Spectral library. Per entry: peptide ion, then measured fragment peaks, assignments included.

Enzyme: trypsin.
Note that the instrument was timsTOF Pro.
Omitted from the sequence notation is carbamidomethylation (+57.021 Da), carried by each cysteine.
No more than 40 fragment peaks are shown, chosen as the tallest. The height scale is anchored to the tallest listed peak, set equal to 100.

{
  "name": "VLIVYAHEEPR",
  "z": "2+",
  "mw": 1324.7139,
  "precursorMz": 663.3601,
  "mz_values": [325.149,326.241,331.195,376.217,396.146,402.211,425.305,451.208,467.175,475.274,483.791,489.121,493.243,512.241,520.233,529.292,530.252,532.254,557.290,557.784,559.473,597.793,613.823,615.322,659.409,667.303,667.317,738.345,799.480,884.378,901.308,901.401,925.548,957.479,964.526,1000.472,1113.557,1114.528,1114.562,1115.548],
  "intensity_values": [9,30,10,10,12,10,21,20,13,9,10,9,9,12,10,11,10,11,12,12,15,14,10,11,10,24,12,68,10,9,10,100,9,9,9,69,19,10,46,16],
  "ion": ["y5-H2O^2+","b3","","IVY internal","HEE internal","","b4","y7^2+","","","","","","y4-H2O","","","y4","","y9^2+","","","","y10^2+","","b6","","y5","y6","","y7-NH3","","y7","","","","y8","y9","","",""]
}
ID confidence: very high

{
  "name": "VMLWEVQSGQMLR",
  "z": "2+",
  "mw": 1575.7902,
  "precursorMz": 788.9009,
  "mz_values": [344.196,392.140,414.198,429.209,483.248,501.276,528.286,530.272,536.280,542.771,543.247,549.317,554.286,560.252,604.315,627.341,631.321,633.355,633.373,659.318,661.871,662.320,665.847,674.349,691.347,717.362,720.732,767.893,779.357,790.866,819.407,859.494,898.451,918.470,919.491,1026.582,1047.513,1049.544,1233.583,1346.669],
  "intensity_values": [26,12,20,20,18,17,15,30,18,12,16,12,58,14,50,16,15,26,13,33,21,12,12,19,100,13,13,13,13,15,93,12,12,71,14,88,55,17,30,14],
  "ion": ["b3","","","LWE internal","","","","b4","","","WEVQ internal","","","","y5","","a5","","","b5","","","","","y6","","","","","","y7","","","y8","","","y9","","y10","y11"]
}
ID confidence: high